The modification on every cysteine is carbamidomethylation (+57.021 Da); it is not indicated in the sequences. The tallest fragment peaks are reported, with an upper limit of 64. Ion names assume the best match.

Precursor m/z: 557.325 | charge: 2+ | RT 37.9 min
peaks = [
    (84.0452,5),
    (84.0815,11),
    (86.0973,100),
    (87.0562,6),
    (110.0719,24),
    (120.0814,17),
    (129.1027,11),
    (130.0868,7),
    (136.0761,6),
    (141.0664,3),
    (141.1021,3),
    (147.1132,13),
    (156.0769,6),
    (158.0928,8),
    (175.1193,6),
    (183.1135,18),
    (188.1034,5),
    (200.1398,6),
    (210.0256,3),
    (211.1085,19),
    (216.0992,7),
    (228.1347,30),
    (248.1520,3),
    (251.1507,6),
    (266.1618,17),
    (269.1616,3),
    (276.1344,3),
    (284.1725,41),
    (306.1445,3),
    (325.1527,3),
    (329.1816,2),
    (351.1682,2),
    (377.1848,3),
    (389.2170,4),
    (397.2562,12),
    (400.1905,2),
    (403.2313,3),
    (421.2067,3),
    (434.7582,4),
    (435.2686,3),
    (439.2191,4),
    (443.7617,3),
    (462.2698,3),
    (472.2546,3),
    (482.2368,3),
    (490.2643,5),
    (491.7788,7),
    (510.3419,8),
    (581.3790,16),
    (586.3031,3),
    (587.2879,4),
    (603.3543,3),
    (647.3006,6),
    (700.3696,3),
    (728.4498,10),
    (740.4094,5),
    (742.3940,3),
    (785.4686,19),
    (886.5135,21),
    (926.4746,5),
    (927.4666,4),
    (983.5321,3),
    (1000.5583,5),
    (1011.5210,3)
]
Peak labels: 147.1132 is y1 +K | 284.1725 is y2 +H | 397.2562 is y3 +I | 510.3419 is y4 +L | 581.3790 is y5 +A | 728.4498 is y6 +F | 785.4686 is y7 +G | 886.5135 is y8 +T | 443.7617 is y8^2 | 1000.5583 is y9 +N | 228.1347 is b2 +LN | 329.1816 is b3 +T | 129.1027 is y1-18 | 130.0868 is y1-17 | 266.1618 is y2-18 | 434.7582 is y8-18^2 | 983.5321 is y9-17 | 491.7788 is y9-18^2 | 211.1085 is b2-17 | 586.3031 is b6-18 | 587.2879 is b6-17 | 700.3696 is b7-17 | 200.1398 is a2 | 188.1034 is internal-NT-28 | 216.0992 is internal-NT | 251.1507 is internal-IH | 276.1344 is internal-GFA | 306.1445 is internal-TGF | 377.1848 is internal-TGFA | 389.2170 is internal-GFAL | 84.0815 is Imm-K-17 | 86.0973 is Imm-L/I | 87.0562 is Imm-N | 110.0719 is Imm-H | 120.0814 is Imm-F
Assignment: LNTGFALIHK
Chance of being right: 99%
Alternative assignments: none found
Intensity explained: 78%; Cleavages seen: 9 of 9; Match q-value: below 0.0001; Source protein: ribose-phosphate diphosphokinase (FUG_LOCUS89529, A0A2H3GYN4); Organism: Gibberella zeae; Precursor neutral mass: 1112.635 Da; Order not fixed by the main ion series: none

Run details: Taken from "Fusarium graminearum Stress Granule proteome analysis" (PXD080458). The biological source of the sample is Fusarium graminearum. Sample details: extract: stress granule-enriched fraction. Proteolysis was carried out with trypsin. Instrument used: Q Exactive.